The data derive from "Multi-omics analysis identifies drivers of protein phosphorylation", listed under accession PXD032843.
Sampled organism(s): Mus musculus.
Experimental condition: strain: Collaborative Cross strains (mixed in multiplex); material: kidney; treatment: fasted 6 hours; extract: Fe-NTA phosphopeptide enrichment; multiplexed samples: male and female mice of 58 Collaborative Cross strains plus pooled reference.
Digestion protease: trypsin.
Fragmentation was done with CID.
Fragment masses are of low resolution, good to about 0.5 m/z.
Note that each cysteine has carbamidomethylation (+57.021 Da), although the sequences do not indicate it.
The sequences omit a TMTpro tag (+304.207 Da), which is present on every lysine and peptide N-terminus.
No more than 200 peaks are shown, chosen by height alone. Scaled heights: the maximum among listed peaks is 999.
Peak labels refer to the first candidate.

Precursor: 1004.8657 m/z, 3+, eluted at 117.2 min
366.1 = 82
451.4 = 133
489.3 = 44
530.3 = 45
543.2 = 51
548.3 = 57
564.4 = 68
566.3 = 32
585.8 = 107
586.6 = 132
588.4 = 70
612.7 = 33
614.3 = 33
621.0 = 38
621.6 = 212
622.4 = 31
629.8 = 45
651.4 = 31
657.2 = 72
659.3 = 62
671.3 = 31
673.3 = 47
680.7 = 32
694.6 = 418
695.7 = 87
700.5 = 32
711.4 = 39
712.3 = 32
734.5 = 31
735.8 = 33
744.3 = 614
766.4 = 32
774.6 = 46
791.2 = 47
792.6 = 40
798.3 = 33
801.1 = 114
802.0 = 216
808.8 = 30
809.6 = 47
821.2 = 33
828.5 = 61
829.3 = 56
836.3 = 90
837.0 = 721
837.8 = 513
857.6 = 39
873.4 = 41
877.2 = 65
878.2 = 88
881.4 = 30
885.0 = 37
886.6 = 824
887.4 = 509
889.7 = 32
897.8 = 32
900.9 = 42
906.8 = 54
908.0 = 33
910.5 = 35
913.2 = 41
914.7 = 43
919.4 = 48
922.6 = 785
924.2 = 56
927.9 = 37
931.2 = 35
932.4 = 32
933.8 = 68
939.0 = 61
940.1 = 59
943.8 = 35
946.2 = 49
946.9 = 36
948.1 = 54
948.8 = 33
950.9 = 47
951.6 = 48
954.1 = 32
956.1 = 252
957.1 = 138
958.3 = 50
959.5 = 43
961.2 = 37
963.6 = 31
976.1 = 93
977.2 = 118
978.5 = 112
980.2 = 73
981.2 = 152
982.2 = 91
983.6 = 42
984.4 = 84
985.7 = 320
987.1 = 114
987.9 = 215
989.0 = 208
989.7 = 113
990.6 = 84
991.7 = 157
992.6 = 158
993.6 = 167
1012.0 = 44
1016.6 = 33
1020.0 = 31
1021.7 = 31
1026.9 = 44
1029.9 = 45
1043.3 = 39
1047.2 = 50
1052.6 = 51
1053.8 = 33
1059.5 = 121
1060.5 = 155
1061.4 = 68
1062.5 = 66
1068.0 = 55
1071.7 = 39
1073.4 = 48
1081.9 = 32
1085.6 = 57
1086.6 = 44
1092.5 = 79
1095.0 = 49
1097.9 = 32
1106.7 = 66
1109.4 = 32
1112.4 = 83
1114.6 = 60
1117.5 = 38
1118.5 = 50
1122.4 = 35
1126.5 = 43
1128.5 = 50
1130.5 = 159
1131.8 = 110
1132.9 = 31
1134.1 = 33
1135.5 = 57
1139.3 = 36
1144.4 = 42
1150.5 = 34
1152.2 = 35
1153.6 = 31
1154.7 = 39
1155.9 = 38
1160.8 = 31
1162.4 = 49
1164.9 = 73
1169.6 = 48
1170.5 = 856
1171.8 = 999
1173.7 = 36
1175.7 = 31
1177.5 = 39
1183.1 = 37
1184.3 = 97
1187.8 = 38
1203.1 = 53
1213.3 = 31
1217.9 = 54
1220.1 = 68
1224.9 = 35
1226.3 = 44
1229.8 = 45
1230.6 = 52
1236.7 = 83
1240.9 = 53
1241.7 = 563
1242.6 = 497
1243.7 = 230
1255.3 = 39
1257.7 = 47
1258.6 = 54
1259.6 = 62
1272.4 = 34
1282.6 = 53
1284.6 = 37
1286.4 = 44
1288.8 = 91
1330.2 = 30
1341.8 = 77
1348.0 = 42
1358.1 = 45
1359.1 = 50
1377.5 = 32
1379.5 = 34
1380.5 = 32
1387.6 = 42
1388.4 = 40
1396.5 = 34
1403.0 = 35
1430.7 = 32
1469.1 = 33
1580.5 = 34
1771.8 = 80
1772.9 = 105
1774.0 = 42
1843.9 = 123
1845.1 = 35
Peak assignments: 451.4 [y1 +K], 564.4 [y2 +L], 711.4 [y3 +F], 1073.4 [y6 +DCS], 1170.5 [y7 +P], 585.8 [y7^2], 1241.7 [y8 +A], 621.6 [y8^2], 878.2 [y13^2], 977.2 [y15^2 +AQ], 489.3 [b2 +AI], 588.4 [b3 +V], 659.3 [b4 +A], 1059.5 [b8], 1130.5 [b9 +A], 1258.6 [b10 +Q], 1387.6 [b11 +E], 694.6 [b11^2], 744.3 [b12^2 +V], 837.0 [b14^2 +DA], 1771.8 [b15 +V], 886.6 [b15^2], 1242.6 [y8 13C], 1772.9 [b15 13C]
Candidate: AIVAGDEVAQEVDAVAPDCSFLK
P(correct): 0.99
Also possible: n/a
PTMs: only the fixed ones
Calculated mass: 3011.5771 Da
Error: -0.6 ppm
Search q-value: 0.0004
Taxon: Mus musculus
Precursor neutral mass: 3011.575 Da